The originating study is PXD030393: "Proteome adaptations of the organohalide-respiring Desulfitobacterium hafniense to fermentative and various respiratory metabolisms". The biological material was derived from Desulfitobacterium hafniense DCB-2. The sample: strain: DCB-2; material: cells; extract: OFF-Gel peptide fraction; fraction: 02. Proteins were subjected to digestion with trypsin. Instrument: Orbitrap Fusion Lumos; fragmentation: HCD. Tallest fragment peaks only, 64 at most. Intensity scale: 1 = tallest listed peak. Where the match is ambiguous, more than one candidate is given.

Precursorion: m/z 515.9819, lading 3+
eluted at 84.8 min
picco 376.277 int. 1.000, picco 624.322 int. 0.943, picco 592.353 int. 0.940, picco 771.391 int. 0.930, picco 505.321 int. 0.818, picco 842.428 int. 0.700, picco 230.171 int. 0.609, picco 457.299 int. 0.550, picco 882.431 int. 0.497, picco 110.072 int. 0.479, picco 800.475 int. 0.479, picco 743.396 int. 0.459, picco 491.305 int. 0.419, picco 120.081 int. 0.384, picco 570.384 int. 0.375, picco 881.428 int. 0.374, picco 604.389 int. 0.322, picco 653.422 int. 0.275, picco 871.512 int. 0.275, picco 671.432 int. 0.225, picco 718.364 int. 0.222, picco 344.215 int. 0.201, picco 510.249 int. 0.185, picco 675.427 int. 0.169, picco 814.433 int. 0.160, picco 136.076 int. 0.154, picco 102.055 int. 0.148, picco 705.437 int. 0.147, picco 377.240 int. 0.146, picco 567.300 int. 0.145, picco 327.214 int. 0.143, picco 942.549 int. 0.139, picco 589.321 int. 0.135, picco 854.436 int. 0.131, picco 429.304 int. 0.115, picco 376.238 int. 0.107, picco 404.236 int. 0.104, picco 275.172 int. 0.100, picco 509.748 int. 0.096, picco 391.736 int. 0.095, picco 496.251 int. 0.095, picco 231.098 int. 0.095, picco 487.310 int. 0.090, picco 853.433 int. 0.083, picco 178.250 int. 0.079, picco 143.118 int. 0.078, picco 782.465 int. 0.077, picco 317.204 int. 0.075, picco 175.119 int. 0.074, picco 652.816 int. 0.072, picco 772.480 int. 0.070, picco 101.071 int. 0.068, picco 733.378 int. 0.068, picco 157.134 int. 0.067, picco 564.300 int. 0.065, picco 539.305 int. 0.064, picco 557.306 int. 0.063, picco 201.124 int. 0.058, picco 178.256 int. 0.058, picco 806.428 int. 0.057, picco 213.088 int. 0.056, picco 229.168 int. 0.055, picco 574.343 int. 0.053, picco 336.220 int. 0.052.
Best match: (+229.16)-NIITEAAVEK(+229.16)
Confidence: high
Alternative assignments: nothing close
Formula: C63[13C]8H122N14[15N]2O21
Calculated mass: 1544.9180 Da
Precursor mass error: +3.8 ppm
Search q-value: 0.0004
Protein's organism: Desulfitobacterium hafniense
Measured neutral mass: 1544.924 Da
Order not fixed by the main ion series: none
Identified fragments: y1 376.28 | y2 505.32 | y3 604.39 | y4 675.43 | b1 344.22 | b2 457.30 | b3 570.38 | b4 671.43 | b5 800.48 | b6 871.51 | b7 942.55 | y2-18 487.31 | b4-18 653.42 | b5-18 782.47 | a2 429.30 | a5 772.48 | immonium E 102.06 | tag ion 230.17